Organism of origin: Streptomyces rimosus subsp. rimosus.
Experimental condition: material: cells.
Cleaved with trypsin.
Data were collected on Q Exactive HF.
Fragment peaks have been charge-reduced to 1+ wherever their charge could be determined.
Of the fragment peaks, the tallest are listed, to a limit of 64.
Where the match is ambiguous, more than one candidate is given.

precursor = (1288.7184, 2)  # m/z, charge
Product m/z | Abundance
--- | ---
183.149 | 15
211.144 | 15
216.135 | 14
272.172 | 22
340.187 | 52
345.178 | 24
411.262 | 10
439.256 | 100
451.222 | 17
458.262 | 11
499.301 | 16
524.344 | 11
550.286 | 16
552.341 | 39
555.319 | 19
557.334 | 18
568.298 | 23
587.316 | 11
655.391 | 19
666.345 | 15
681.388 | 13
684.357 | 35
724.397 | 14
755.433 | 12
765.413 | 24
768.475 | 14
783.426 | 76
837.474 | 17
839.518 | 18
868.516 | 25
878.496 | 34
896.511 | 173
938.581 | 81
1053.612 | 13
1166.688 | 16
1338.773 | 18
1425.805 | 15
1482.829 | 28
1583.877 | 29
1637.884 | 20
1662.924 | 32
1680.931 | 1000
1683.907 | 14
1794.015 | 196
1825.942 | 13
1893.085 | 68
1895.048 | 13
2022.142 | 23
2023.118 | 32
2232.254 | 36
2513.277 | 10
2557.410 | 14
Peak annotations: y2 (272.172); y5 (499.301); y7 (655.391); y8 (768.475); y9 (839.518); y10 (938.581); y11 (1053.612); y12 (1166.688); y14 (1338.773); y15 (1425.805); y16 (1482.829); y17 (1583.877); y18 (1680.931); y19 (1794.015); y20 (1893.085); y21 (2022.142); y23 (2232.254); b2 (216.135); b3 (345.178); b5 (555.319); b6 (684.357); b7 (783.426); b8 (896.511); y18-H2O (1662.924); b6-H2O (666.345); b7-H2O (765.413); b8-H2O (878.496); a7 (755.433); a8 (868.516); PI-CO internal (183.149); PI internal (211.144); EPI internal (340.187); VIPT internal (411.262); PIEV internal (439.256); PIEVI internal (552.341)
Best candidate: SKEPIEVIPTGSTALDVALGVGGIPR
Conf.: 0.99
Chemical formula: C114H194N30O37; Monoisotopic mass: 2575.4221 Da; Precursor mass error: +0.1 ppm; Backbone bonds with an ion: 18 of 25; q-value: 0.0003; Taxon: Streptomyces rimosus; Measured neutral mass: 2575.422 Da; Stretches of unproven order: S1-K2, P4-I5, T13-A14, G20-V21, G22-I24, P25-R26